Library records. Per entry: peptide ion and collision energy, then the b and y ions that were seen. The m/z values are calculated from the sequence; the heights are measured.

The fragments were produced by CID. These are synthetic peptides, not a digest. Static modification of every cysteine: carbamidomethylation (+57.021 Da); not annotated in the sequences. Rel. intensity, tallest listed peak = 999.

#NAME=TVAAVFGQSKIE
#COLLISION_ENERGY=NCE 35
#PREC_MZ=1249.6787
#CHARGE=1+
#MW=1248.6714
# ProductMz Int. Ion
389.24 9 y3
442.27 15 b5
476.27 20 y4
589.33 26 b6
604.33 15 y5
646.36 15 b7
661.35 168 y6
774.41 53 b8
808.42 173 y7
861.45 107 b9
907.49 61 y8
978.53 73 y9
989.54 137 b10
1049.56 131 y10
1102.63 999 b11
1148.63 5 y11

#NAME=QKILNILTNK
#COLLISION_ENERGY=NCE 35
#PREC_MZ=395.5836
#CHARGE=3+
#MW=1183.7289
# ProductMz Int. Ion
129.08 24 b2(2+)
131.08 4 y2(2+)
147.11 17 y1
181.61 6 y3(2+)
238.15 165 y4(2+)
242.17 9 b4(2+)
257.16 1 b2
261.16 32 y2
294.69 113 y5(2+)
299.19 55 b5(2+)
351.71 43 y6(2+)
355.73 298 b6(2+)
362.20 734 y3
370.24 19 b3
408.25 4 y7(2+)
412.27 83 b7(2+)
462.80 13 b8(2+)
464.79 36 y8(2+)
475.29 999 y4
483.33 24 b4
519.82 26 b9(2+)
528.84 40 y9(2+)
588.37 136 y5
597.37 91 b5
702.41 23 y6
710.46 83 b6
815.50 2 y7
823.54 1 b7
924.59 1 b8
928.58 2 y8

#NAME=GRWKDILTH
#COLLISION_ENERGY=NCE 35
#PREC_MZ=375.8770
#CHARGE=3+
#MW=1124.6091
# ProductMz Int. Ion
107.57 1 b2(2+)
185.61 13 y3(2+)
200.61 15 b3(2+)
257.12 651 y2
299.66 58 y5(2+)
363.71 56 y6(2+)
370.21 46 y3
400.21 450 b3
435.25 118 b7(2+)
456.75 88 y7(2+)
483.29 788 y4
485.78 233 b8(2+)
528.30 999 b4
534.80 13 y8(2+)
598.32 623 y5
643.33 414 b5
726.41 28 y6
756.42 52 b6
869.50 8 b7
912.49 1 y7

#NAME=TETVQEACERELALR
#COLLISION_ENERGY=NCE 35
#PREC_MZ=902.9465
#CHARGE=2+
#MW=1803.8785
# ProductMz Int. Ion
288.20 31 y2
332.15 43 b3
359.24 67 y3
431.21 13 b4
472.32 255 y4
559.27 363 b5
559.29 363 y9(2+)
601.37 161 y5
667.29 28 b11(2+)
687.84 67 y11(2+)
688.31 67 b6
737.38 124 y12(2+)
757.47 200 y6
759.35 48 b13(2+)
759.35 48 b7
787.90 999 y13(2+)
815.89 5 b14(2+)
852.42 34 y14(2+)
886.51 81 y7
919.38 13 b8
1046.54 18 y8
1048.43 19 b9
1117.58 79 y9
1204.53 70 b10
1246.62 10 y10
1333.57 188 b11
1374.68 22 y11
1446.65 72 b12
1473.75 9 y12
1517.69 64 b13
1574.80 5 y13
1630.77 294 b14

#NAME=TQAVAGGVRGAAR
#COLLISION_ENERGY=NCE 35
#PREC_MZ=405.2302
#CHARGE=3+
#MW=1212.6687
# ProductMz Int. Ion
159.10 1 y3(2+)
175.12 5 y1
187.61 1 y4(2+)
230.11 132 b2
246.16 1 y2
301.15 38 b3
315.20 3 y6(2+)
317.19 2 y3
343.71 7 y7(2+)
372.22 51 y8(2+)
374.21 7 y4
400.22 2 b4
407.74 13 y9(2+)
420.74 1 b9(2+)
449.25 2 b10(2+)
457.27 131 y10(2+)
471.26 6 b5
484.77 3 b11(2+)
492.79 999 y11(2+)
520.29 3 b12(2+)
528.28 4 b6
530.32 2 y5
556.82 11 y12(2+)
585.30 1 b7
629.38 1 y6
684.37 1 b8
686.41 1 y7
743.43 1 y8
840.47 1 b9
913.53 1 y10
968.53 1 b11

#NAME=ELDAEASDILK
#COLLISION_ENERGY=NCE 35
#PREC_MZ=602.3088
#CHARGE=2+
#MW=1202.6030
# ProductMz Int. Ion
243.13 42 b2
260.20 58 y2
288.17 3 y5(2+)
358.16 21 b3
373.28 30 y3
388.21 6 y7(2+)
423.73 14 y8(2+)
429.20 29 b4
488.31 131 y4
537.79 9 y10(2+)
558.24 76 b5
575.34 460 y5
629.28 43 b6
646.38 999 y6
716.31 20 b7
775.42 479 y7
831.34 10 b8
846.46 138 y8
944.42 24 b9
961.48 261 y9
1057.50 42 b10
1074.57 1 y10

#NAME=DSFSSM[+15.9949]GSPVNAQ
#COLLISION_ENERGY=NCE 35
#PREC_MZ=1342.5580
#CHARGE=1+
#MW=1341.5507
# ProductMz Int. Ion
431.22 5 y4
437.17 4 b4
524.20 1 b5
528.28 468 y5
615.31 44 y6
671.23 16 b6
672.33 86 y7
728.26 9 b7
815.29 120 b8
819.37 69 y8
906.40 125 y9
912.34 19 b9
993.43 487 y10
1011.41 354 b10
1125.45 213 b11
1140.50 105 y11
1196.49 999 b12
1227.53 29 y12

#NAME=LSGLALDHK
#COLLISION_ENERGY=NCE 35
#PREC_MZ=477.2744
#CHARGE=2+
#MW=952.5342
# ProductMz Int. Ion
147.11 40 y1
201.12 185 b2
256.64 5 y4(2+)
258.14 237 b3
284.17 266 y2
292.16 36 y5(2+)
348.71 44 y6(2+)
371.23 177 b4
377.22 783 y7(2+)
399.20 510 y3
404.22 24 b8(2+)
420.73 911 y8(2+)
442.27 166 b5
512.28 378 y4
555.35 66 b6
583.32 999 y5
670.38 147 b7
696.40 126 y6
753.43 857 y7
807.44 162 b8
840.46 339 y8

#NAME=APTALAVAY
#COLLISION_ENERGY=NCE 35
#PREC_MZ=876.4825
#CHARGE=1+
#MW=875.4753
# ProductMz Int. Ion
253.12 1 y2
270.14 19 b3
341.18 20 b4
352.19 1 y3
423.22 1 y4
454.27 140 b5
525.30 431 b6
536.31 13 y5
607.34 15 y6
624.37 999 b7
695.41 983 b8
708.39 4 y7
805.45 4 y8

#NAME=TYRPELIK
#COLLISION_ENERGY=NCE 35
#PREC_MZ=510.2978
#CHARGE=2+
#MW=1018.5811
# ProductMz Int. Ion
147.11 59 y1
260.20 79 y2
265.12 18 b2
300.19 1 y5(2+)
324.16 5 b5(2+)
373.28 147 y3
378.24 7 y6(2+)
380.70 72 b6(2+)
421.22 98 b3
437.25 58 b7(2+)
459.77 22 y7(2+)
502.32 15 y4
518.27 7 b4
599.38 116 y5
647.31 310 b5
755.48 41 y6
760.40 628 b6
873.48 999 b7
918.54 6 y7

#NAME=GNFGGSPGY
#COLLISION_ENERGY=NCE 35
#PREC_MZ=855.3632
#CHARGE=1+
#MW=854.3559
# ProductMz Int. Ion
239.10 3 y2
319.14 13 b3
336.16 999 y3
376.16 14 b4
423.19 193 y4
433.18 18 b5
480.21 40 y5
520.22 830 b6
537.23 158 y6
617.27 38 b7
674.29 162 b8
684.30 585 y7
798.34 8 y8

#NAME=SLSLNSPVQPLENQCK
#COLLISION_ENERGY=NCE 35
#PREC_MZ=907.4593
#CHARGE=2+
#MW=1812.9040
# ProductMz Int. Ion
288.16 20 b3
307.14 31 y2
401.24 25 b4
435.20 40 y3
515.28 65 b5
549.24 218 y4
558.28 22 y9(2+)
602.31 87 b6
606.81 41 y10(2+)
650.32 46 y11(2+)
678.29 176 y5
699.37 20 b7
707.34 90 y12(2+)
763.89 125 y13(2+)
791.37 40 y6
798.44 182 b8
807.40 343 y14(2+)
888.42 999 y7
926.49 182 b9
1016.48 259 y8
1023.55 30 b10
1115.55 30 y9
1136.63 64 b11
1212.60 656 y10
1265.67 113 b12
1299.64 269 y11
1379.72 22 b13
1413.68 132 y12
1507.78 39 b14
1526.76 5 y13
1613.80 10 y14
1667.81 29 b15